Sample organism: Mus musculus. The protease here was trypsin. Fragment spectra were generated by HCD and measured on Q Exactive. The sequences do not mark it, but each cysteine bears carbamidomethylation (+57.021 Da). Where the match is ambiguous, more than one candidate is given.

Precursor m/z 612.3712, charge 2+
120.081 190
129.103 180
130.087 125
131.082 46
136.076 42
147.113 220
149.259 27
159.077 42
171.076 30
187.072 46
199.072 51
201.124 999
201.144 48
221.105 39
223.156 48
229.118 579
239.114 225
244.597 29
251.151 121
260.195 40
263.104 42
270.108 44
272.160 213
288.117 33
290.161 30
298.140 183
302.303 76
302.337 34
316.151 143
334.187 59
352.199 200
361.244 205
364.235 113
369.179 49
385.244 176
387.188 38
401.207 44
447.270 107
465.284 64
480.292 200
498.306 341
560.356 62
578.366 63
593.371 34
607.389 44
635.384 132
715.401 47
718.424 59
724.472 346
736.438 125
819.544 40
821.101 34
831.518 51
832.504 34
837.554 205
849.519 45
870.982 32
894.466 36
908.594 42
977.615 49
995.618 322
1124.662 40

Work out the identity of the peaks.
129.103	y1-H2O
130.087	y1-NH3
131.082	internal SA-CO
147.113	y1
159.077	internal SA
201.124	a2
221.105	internal HT-H2O
223.156	internal LH-CO
229.118	b2
239.114	internal HT
251.151	internal LH
260.195	y2
270.108	internal ESA-H2O
272.160	internal SAL
288.117	internal ESA
298.140	b3-H2O
316.151	b3
334.187	internal LHT-H2O
352.199	internal LHT
361.244	y3
364.235	internal LLH
369.179	b4-H2O
385.244	internal SALL
387.188	b4
465.284	internal LLHT
480.292	y4-H2O
498.306	y4
593.371	y5-H2O
724.472	y6
819.544	y7-H2O
837.554	y7
908.594	y8
977.615	y9-H2O
995.618	y9
1124.662	y10

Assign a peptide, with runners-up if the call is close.
VESALLLHTLK
Chance of being right: 99%
Alternative assignments: nothing close

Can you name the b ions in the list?
b2, b3 and b4.

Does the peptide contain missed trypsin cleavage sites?
Missed cleavages: none.

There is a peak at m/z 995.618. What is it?
The peak at m/z 995.618 is y9: the last 9 residues (SALLLHTLK), charge 1+.